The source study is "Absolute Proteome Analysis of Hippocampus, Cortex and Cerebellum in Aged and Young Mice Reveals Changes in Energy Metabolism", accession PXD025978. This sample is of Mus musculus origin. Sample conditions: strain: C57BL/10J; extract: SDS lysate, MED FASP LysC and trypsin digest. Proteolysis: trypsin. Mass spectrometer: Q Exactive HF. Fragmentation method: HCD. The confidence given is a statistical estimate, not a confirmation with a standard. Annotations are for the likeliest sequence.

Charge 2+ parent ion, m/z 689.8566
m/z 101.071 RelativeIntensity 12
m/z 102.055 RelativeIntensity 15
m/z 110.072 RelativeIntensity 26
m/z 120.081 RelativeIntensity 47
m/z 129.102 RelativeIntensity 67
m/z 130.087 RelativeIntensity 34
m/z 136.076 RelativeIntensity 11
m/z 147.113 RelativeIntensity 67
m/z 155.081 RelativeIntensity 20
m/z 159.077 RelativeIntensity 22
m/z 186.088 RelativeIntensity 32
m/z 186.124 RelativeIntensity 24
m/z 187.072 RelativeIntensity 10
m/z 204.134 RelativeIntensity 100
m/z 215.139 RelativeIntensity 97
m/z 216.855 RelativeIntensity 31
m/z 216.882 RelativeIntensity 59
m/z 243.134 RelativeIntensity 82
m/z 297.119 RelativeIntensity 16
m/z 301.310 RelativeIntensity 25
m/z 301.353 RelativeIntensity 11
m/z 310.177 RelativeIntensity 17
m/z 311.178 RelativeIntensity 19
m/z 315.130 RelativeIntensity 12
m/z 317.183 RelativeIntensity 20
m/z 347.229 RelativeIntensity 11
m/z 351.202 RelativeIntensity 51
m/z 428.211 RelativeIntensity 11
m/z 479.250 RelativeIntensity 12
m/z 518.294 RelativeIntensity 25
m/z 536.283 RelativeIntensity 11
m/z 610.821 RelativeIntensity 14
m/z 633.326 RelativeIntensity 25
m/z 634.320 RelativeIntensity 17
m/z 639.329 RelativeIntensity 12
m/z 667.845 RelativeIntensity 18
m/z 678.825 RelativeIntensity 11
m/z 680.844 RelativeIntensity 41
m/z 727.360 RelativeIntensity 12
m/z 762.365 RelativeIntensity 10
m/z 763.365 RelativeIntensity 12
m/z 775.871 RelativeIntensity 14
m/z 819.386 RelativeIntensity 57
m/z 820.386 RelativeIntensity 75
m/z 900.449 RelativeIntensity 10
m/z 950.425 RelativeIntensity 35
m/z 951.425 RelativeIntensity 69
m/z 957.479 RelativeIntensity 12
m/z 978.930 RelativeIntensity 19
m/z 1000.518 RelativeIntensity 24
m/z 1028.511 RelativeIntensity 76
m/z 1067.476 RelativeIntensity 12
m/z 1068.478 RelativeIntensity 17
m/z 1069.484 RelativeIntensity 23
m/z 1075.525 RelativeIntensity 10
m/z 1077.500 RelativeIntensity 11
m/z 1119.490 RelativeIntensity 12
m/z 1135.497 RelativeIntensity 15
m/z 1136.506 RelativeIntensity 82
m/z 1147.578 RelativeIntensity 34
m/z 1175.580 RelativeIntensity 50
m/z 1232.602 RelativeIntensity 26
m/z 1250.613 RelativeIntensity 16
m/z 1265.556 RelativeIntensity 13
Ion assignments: 147.113 is y(1) +K, 204.134 is y(2) +G, 351.202 is y(3) +F, 536.283 is y(6) +GGA, 610.821 is y(13)++, 639.329 is y(14)++ +G, 159.077 is b(2) +TG, 900.449 is b(10), 957.479 is b(11) +G, 1028.511 is b(12) +A, 1175.580 is b(13) +F, 1232.602 is b(14) +G, 129.102 is y(1)-H2O, 130.087 is y(1)-NH3, 186.124 is y(2)-H2O, 1000.518 is a(12), 1147.578 is a(13), 186.088 is int GAG, 315.130 is int EAGG, 102.055 is Imm-E, 120.081 is Imm-F
ID: TGAGSIREAGGAFGK
Reliability: 0.99
Modifications: none | Chemical formula: C58H95N19O20 | Matched intensity: 39% | Organism: Mus musculus | Stretches of unproven order: A3-A9